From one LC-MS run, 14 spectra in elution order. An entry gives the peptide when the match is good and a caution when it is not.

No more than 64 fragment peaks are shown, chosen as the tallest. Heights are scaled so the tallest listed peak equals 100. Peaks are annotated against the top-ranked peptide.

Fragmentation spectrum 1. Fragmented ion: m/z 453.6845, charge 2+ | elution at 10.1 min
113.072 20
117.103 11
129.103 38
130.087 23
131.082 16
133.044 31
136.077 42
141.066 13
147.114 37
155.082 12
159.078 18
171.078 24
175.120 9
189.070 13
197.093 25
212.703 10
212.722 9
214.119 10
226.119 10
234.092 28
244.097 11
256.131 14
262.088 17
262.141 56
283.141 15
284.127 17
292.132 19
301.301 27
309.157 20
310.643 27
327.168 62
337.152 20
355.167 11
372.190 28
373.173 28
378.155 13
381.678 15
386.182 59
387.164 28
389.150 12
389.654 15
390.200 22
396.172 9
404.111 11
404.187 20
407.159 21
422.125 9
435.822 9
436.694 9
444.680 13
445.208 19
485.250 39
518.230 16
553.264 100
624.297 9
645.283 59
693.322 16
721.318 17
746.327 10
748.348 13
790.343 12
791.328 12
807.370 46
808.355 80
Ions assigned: 175.120 is y1 | 386.182 is y4 | 485.250 is y5 | 645.283 is y6 | 746.327 is y7 | 262.088 is b2 | 422.125 is b3 | 404.111 is b3-H2O | 133.044 is a1 | 234.092 is a2 | 444.680 is parent-H2O^2
First choice: C[+57.0215]TC[+57.0215]VGN[-17.0265]GR (prob. 0.70)
Precursor neutral mass: 905.354 Da

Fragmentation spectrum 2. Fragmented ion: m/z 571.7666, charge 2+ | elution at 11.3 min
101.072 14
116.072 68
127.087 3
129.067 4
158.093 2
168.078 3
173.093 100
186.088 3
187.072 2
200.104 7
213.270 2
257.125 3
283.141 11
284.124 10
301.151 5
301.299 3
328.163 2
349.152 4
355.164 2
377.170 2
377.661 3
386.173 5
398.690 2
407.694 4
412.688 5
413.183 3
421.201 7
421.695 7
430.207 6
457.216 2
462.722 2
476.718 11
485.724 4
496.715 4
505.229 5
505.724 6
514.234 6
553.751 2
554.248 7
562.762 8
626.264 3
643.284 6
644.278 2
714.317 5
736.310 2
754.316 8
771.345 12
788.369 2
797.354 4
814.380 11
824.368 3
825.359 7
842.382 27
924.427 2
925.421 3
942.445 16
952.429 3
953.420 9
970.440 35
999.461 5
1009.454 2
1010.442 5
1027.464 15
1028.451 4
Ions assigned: 116.072 is y1 | 173.093 is y2 | 301.151 is y3 | 186.088 is b2 | 457.216 is b4 | 514.234 is b5 | 643.284 is b6 | 714.317 is b7 | 771.345 is b8 | 386.173 is b8^2 | 842.382 is b9 | 421.695 is b9^2 | 970.440 is b10 | 485.724 is b10^2 | 1027.464 is b11 | 283.141 is y3-H2O | 284.124 is y3-NH3 | 355.164 is y4-NH3 | 168.078 is b2-H2O | 626.264 is b6-NH3 | 349.152 is b7-NH3^2 | 754.316 is b8-NH3 | 377.170 is b8-H2O^2 | 377.661 is b8-NH3^2 | 824.368 is b9-H2O | 825.359 is b9-NH3 | 412.688 is b9-H2O^2 | 413.183 is b9-NH3^2 | 952.429 is b10-H2O | 953.420 is b10-NH3 | 476.718 is b10-H2O^2 | 1009.454 is b11-H2O | 1010.442 is b11-NH3 | 505.229 is b11-H2O^2 | 505.724 is b11-NH3^2 | 101.072 is a1 | 158.093 is a2 | 814.380 is a9 | 942.445 is a10 | 999.461 is a11 | 562.762 is parent-H2O^2 | 129.067 is int. AG | 187.072 is int. GE | 200.104 is int. AQ | 257.125 is int. GAQ | 328.163 is int. AGAQ
First choice: QGDRGEAGAQGP (prob. 0.99)
Share of listed intensity explained: 89%; Precursor neutral mass: 1141.519 Da

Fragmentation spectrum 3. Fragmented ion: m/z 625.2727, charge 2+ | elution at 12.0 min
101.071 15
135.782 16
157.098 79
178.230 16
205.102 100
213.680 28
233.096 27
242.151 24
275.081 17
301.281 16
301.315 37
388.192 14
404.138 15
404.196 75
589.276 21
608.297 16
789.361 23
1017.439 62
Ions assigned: 404.196 is y3 | 589.276 is y5 | 789.361 is y7 | 1017.439 is y10 | 233.096 is b2 | 205.102 is a2 | 101.071 is imm. Q
First choice: TMGGNAEGQPC[+57.0215]K (prob. 0.90)
Share of listed intensity explained: 54%; Precursor neutral mass: 1248.531 Da

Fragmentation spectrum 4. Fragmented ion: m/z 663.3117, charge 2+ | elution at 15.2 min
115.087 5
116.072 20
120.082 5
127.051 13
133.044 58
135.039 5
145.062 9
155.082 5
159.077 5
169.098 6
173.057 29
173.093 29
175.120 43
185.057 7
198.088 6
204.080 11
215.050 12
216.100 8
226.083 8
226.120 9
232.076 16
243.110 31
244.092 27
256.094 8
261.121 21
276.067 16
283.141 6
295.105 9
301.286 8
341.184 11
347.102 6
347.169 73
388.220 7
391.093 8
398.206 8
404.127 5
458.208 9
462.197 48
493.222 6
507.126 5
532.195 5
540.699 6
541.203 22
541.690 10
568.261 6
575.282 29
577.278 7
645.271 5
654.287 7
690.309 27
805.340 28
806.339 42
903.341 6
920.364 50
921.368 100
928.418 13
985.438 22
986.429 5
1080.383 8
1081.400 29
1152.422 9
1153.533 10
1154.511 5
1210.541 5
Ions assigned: 116.072 is y1 | 173.093 is y2 | 341.184 is y4 | 398.206 is y5 | 145.062 is b2 | 928.418 is b10 | 985.438 is b11 | 493.222 is b11^2 | 1153.533 is b13 | 1210.541 is b14 | 155.082 is y2-H2O | 226.120 is y3-H2O | 127.051 is b2-H2O | 568.261 is b13-H2O^2
First choice: SGDRGETGPAGPAGP (prob. 0.75)
Precursor neutral mass: 1324.609 Da

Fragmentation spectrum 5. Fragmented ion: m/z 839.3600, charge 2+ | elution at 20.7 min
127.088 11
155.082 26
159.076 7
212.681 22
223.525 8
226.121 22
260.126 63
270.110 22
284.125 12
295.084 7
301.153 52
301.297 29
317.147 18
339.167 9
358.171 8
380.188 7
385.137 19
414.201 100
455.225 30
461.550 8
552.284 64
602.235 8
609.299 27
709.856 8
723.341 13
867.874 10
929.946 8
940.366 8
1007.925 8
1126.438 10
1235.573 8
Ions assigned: 301.153 is y3 | 358.171 is y4 | 455.225 is y5 | 552.284 is y6 | 609.299 is y7 | 284.125 is b3 | 940.366 is b11 | 1126.438 is b13 | 159.076 is a2 | 270.110 is int. PGD | 385.137 is int. PGDD
First choice: GEPGDDGPSGAEGPPGPQG (prob. 0.90)
Share of listed intensity explained: 40%; Precursor neutral mass: 1676.705 Da

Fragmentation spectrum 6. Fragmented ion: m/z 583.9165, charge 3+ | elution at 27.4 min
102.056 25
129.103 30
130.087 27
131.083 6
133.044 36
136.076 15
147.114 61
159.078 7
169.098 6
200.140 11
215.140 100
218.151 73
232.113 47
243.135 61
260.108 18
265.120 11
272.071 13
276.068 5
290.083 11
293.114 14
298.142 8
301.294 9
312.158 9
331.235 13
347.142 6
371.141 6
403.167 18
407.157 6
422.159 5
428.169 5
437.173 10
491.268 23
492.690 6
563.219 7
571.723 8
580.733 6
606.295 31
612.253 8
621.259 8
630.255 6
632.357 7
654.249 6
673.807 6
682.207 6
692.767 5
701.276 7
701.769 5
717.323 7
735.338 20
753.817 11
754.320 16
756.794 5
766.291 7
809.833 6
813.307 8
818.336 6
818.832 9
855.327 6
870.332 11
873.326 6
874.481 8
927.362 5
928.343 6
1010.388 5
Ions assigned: 147.114 is y1 | 218.151 is y2 | 331.235 is y3 | 491.268 is y4 | 606.295 is y5 | 735.338 is y6 | 818.832 is y14^2 | 243.135 is b2 | 403.167 is b3 | 813.307 is b7 | 129.103 is y1-H2O | 130.087 is y1-NH3 | 200.140 is y2-H2O | 717.323 is y6-H2O | 215.140 is a2 | 131.083 is int. SA-CO | 159.078 is int. SA | 232.113 is int. C[+57.0215]V-CO | 260.108 is int. C[+57.0215]V | 272.071 is int. EC[+57.0215]-H2O | 276.068 is int. DC[+57.0215] | 290.083 is int. EC[+57.0215] | 347.142 is int. C[+57.0215]VS | 102.056 is imm. E | 133.044 is imm. C(cam)
First choice: IEC[+57.0215]VSAETTEDC[+57.0215]IAK and an aluminium ion in place of three protons (+23.958 Da), position not fixed by the fragments (prob. 0.90)
Precursor neutral mass: 1748.728 Da

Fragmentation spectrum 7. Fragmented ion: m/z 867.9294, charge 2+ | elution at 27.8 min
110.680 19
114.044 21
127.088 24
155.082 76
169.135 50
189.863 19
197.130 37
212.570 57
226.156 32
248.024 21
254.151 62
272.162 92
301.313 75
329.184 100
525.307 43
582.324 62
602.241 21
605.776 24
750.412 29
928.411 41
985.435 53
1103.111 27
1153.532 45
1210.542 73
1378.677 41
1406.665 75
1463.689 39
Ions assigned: 272.162 is y3 | 329.184 is y4 | 525.307 is y6 | 582.324 is y7 | 750.412 is y9 | 928.411 is b10 | 985.435 is b11 | 1153.532 is b13 | 1210.542 is b14 | 605.776 is b14^2 | 1406.665 is b16 | 1463.689 is b17 | 254.151 is y3-H2O | 1378.677 is a16 | 127.088 is int. GP-CO | 155.082 is int. GP | 169.135 is int. PV-CO | 197.130 is int. PV
First choice: SGDRGETGPAGPAGPVGPVG (prob. 0.90)
Share of listed intensity explained: 77%; Precursor neutral mass: 1733.844 Da

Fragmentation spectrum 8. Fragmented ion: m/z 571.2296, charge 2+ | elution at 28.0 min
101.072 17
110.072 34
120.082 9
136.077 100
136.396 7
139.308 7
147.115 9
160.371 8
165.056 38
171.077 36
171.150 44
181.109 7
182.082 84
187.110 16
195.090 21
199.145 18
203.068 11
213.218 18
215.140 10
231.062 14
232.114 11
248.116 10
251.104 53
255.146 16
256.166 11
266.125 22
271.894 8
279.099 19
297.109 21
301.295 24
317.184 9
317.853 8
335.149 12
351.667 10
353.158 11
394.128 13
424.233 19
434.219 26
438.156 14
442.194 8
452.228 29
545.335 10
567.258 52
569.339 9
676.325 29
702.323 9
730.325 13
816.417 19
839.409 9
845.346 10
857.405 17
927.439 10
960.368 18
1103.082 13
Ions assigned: 182.082 is y1 | 297.109 is y2 | 195.090 is b2 | 266.125 is b3 | 353.158 is b4 | 452.228 is b5 | 567.258 is b6 | 730.325 is b7 | 845.346 is b8 | 960.368 is b9 | 279.099 is y2-H2O | 394.128 is y3-H2O | 248.116 is b3-H2O | 335.149 is b4-H2O | 434.219 is b5-H2O | 424.233 is a5 | 702.323 is a7 | 187.110 is int. SV | 203.068 is int. DD-CO | 231.062 is int. DD | 110.072 is imm. H | 136.077 is imm. Y
First choice: HGASVN[+0.9840]YDDY (prob. 0.99)
Share of listed intensity explained: 52%; Precursor neutral mass: 1140.445 Da

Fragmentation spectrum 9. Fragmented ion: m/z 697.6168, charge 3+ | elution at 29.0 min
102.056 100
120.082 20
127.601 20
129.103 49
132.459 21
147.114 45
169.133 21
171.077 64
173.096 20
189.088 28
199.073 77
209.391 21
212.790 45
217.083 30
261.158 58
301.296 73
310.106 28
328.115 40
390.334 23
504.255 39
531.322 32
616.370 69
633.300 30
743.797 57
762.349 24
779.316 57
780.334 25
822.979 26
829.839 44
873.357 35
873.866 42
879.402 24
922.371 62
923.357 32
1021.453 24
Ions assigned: 147.114 is y1 | 261.158 is y2 | 504.255 is y4 | 633.300 is y5 | 762.349 is y6 | 922.371 is y7 | 1021.453 is y8 | 743.797 is y12^2 | 779.316 is y13^2 | 829.839 is y14^2 | 873.357 is y15^2 | 217.083 is b2 | 129.103 is y1-H2O | 199.073 is b2-H2O | 328.115 is b3-H2O | 102.056 is a1 | 189.088 is a2 | 873.866 is y15^2 M+1
First choice: ESESTAADQEVC[+57.0215]EEGWNK + a sodium ion in place of a proton (+21.982 Da) (site open) (prob. 0.90)
Precursor neutral mass: 2089.829 Da

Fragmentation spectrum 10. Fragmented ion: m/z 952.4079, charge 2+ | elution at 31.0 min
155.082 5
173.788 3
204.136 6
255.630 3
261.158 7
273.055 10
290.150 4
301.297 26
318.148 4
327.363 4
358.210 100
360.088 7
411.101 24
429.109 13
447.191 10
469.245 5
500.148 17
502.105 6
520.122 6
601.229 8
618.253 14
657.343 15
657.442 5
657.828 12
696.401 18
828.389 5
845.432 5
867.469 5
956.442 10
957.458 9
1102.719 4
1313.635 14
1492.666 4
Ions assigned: 204.136 is y2 | 261.158 is y3 | 358.210 is y4 | 696.401 is y7 | 867.469 is y9 | 1313.635 is y13 | 657.343 is y13^2 | 273.055 is b2 | 360.088 is b3 | 520.122 is b4 | 469.245 is y5-NH3 | 502.105 is b4-H2O | 155.082 is int. PG | 318.148 is int. PGY | 447.191 is int. PGYE | 618.253 is int. PGYEGN
First choice: C[+39.9949]ESC[+57.0215]APGYEGNPIQPGGK (prob. 0.75)
Precursor neutral mass: 1902.801 Da

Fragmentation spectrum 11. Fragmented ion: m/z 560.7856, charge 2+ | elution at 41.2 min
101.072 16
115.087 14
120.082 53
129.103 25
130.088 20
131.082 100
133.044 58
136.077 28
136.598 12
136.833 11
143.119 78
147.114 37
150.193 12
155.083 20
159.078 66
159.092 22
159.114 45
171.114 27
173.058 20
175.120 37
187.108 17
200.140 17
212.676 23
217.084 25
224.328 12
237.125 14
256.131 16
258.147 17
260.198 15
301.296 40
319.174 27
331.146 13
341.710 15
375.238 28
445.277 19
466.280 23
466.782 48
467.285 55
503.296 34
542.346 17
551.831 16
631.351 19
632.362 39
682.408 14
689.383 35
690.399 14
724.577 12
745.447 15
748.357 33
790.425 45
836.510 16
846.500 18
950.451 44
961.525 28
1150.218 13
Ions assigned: 175.120 is y1 | 375.238 is y3 | 503.296 is y4 | 689.383 is y5 | 790.425 is y6 | 950.451 is y7 | 171.114 is b2 | 331.146 is b3 | 143.119 is a2 | 101.072 is imm. Q | 133.044 is imm. C(cam) | 159.092 is imm. W
First choice: GLC[+57.0215]TWQSLR (prob. 0.99)
Share of listed intensity explained: 28%; Precursor neutral mass: 1119.557 Da

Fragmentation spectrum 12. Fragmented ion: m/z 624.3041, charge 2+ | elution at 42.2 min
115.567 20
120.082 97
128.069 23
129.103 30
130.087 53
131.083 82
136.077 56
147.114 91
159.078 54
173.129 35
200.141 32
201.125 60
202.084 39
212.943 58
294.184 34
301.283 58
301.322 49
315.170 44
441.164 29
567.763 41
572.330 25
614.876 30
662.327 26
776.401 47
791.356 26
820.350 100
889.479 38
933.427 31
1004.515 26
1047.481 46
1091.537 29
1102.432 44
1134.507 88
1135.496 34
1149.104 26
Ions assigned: 147.114 is y1 | 294.184 is y2 | 820.350 is y6 | 933.427 is y7 | 1047.481 is y8 | 1134.507 is y9 | 567.763 is y9^2 | 201.125 is b2 | 315.170 is b3 | 662.327 is b6 | 791.356 is b7 | 129.103 is y1-H2O | 130.087 is y1-NH3 | 173.129 is a2 | 202.084 is int. SN | 120.082 is imm. F | 136.077 is imm. Y
First choice: ISNIPDEYFK + a sodium ion in place of a proton (+21.982 Da) (site open) (prob. 0.90)
Precursor neutral mass: 1246.594 Da

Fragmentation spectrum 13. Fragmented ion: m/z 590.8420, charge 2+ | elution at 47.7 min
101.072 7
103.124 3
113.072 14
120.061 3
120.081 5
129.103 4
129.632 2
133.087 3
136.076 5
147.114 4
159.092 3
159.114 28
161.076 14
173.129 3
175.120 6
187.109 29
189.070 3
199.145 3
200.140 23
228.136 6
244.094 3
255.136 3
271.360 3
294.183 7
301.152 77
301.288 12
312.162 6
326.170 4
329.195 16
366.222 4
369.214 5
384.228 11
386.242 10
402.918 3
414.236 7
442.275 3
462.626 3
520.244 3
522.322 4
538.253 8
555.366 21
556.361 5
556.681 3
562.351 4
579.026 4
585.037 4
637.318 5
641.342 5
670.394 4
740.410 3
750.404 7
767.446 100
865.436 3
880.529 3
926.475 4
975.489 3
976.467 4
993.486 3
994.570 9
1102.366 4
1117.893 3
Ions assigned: 175.120 is y1 | 329.195 is y3 | 442.275 is y4 | 555.366 is y5 | 670.394 is y6 | 767.446 is y7 | 384.228 is y7^2 | 880.529 is y8 | 994.570 is y9 | 187.109 is b2 | 301.152 is b3 | 414.236 is b4 | 312.162 is y3-NH3 | 159.114 is a2 | 386.242 is a4 | 200.140 is int. NI-CO | 228.136 is int. NI | 326.170 is int. IPD
First choice: SVNIPDLLPGR (prob. 0.99)
Share of listed intensity explained: 65%; Precursor neutral mass: 1179.669 Da

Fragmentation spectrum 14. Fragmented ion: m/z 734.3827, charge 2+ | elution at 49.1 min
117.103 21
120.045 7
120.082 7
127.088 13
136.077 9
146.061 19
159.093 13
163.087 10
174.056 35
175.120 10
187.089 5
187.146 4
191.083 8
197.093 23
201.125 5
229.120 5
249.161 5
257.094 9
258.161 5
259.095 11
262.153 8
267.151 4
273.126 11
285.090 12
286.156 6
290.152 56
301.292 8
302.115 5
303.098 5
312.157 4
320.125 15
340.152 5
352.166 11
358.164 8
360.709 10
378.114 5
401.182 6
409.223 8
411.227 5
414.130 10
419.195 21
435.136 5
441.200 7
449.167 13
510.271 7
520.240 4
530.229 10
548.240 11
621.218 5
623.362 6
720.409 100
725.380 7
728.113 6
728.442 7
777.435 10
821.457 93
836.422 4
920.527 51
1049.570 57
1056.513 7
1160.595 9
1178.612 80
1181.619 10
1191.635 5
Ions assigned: 175.120 is y1 | 262.153 is y2 | 409.223 is y3 | 510.271 is y4 | 623.362 is y5 | 720.409 is y6 | 360.709 is y6^2 | 821.457 is y7 | 920.527 is y8 | 1049.570 is y9 | 1178.612 is y10 | 290.152 is b2 | 419.195 is b3 | 548.240 is b4 | 1160.595 is y10-H2O | 401.182 is b3-H2O | 530.229 is b4-H2O | 520.240 is a4 | 725.380 is parent-H2O^2 | 201.125 is int. VT | 229.120 is int. EV | 259.095 is int. EE | 302.115 is int. W[+3.9949]E-H2O | 320.125 is int. W[+3.9949]E | 340.152 is int. EEV-H2O | 358.164 is int. EEV | 449.167 is int. W[+3.9949]EE | 120.082 is imm. F | 159.093 is imm. W
First choice: VW[+3.9949]EEVTPLTFSR (prob. 0.85)
Share of listed intensity explained: 67%; Precursor neutral mass: 1466.751 Da

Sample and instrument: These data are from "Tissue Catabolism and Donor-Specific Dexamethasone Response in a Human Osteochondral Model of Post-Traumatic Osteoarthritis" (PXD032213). The sample derives from Homo sapiens. The sample: material: explant culture medium; clinical group: normal (Collins grade 0-1); treatment: mechanical injury + TNF-alpha/IL-6/sIL-6R; dose: 60% strain impact; 25 ng/mL TNF-alpha + 50 ng/mL IL-6 + 250 ng/mL sIL-6R; time: pooled medium days 3-21; medium: low-glucose phenol red-free DMEM. Protease for the digest: trypsin. Measured on Q Exactive HF-X (HCD).